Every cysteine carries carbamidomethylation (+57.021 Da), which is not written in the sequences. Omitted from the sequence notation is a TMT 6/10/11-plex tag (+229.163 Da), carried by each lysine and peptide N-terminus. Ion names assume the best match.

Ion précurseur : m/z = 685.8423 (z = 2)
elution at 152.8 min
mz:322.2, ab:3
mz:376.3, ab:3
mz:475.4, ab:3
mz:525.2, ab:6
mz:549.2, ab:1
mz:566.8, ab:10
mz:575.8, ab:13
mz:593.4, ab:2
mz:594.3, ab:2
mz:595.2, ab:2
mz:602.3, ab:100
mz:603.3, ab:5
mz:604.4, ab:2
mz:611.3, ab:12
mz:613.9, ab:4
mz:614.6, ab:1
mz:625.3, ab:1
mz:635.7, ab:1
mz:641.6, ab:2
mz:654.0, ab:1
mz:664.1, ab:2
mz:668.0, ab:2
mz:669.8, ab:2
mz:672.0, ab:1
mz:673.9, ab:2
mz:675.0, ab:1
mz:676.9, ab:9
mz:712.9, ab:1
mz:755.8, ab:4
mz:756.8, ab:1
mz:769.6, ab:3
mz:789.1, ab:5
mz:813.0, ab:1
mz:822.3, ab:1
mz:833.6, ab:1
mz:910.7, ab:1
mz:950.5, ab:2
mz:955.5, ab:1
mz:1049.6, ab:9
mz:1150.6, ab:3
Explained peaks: 322.2: y3, 676.9: prec-H2O^2+, 1049.6: b7, 1150.6: b8
Candidate: NFTTEQVTAM (0.80) / other (0.20)
Precursor neutral mass: 1369.670 Da

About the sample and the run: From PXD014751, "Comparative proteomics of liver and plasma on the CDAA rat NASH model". The analysed material came from Rattus norvegicus. The sample: strain: Han Wistar (RjHan:WI); time: 12 weeks on diet; diet: CDAA and CSAA animals mixed in one TMT plex. Enzymatic digestion was performed using trypsin. The spectra come from Orbitrap Fusion Lumos, and fragmentation was by CID. Fragment m/z values are accurate only to about 0.5.